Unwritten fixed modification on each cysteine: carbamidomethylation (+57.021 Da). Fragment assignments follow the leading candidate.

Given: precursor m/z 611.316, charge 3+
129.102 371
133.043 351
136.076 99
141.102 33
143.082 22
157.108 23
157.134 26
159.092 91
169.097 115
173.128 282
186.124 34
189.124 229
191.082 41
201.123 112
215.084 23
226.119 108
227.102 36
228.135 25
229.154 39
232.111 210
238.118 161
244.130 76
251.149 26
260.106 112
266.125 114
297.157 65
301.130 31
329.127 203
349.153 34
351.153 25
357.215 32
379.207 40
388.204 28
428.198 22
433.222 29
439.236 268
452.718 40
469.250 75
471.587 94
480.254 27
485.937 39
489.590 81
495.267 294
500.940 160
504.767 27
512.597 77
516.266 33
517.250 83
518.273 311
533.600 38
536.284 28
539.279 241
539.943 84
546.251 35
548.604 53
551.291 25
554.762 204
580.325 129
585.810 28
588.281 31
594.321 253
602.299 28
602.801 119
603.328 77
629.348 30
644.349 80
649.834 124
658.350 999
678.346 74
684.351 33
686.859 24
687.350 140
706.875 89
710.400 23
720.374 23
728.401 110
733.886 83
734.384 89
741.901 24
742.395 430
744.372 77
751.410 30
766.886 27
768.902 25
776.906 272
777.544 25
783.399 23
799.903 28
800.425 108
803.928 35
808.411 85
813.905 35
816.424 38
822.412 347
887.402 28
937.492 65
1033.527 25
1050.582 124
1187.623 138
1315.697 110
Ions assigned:
mz,ion
189.124,y(2) +VA
349.153,y(3) +C
517.250,y(5) +PA
244.130,b(2) +KD
357.215,b(3) +I
588.281,b(5) +AC
687.350,b(6) +V
800.425,b(7) +I
937.492,b(8) +H
469.250,b(8)^2
1050.582,b(9) +I
1187.623,b(10) +H
594.321,b(10)^2
1315.697,b(11) +Q
658.350,b(11)^2
706.875,b(12)^2 +P
742.395,b(13)^2 +A
822.412,b(14)^2 +C
226.119,b(2)-18
227.102,b(2)-17
783.399,b(7)-17
585.810,b(10)-17^2
649.834,b(11)-17^2
733.886,b(13)-17^2
813.905,b(14)-17^2
297.157,internal QPA
329.127,internal PAC
379.207,internal IHQ
428.198,internal PACV
516.266,internal HIHQ
133.043,imm. C(cam)
734.384,b(13)-17^2 M+1
Proposed peptide: KDIACVIHIHQPACVA
Certainty: 0.99
Not ruled out: none close
Molecular formula: C79H130N24O22S2
Monoisotopic mass: 1830.9233 Da
Bonds covered: 12 of 15
Observed mass: 1830.926 Da
Order taken from the database: K1-D2, A4-C5, V15-A16

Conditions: Sample species: Nematostella vectensis. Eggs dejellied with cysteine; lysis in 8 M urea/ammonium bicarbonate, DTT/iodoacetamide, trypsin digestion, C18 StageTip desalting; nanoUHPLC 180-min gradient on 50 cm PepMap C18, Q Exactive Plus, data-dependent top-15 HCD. Proteins were subjected to digestion with trypsin. MS/MS fragmentation: HCD.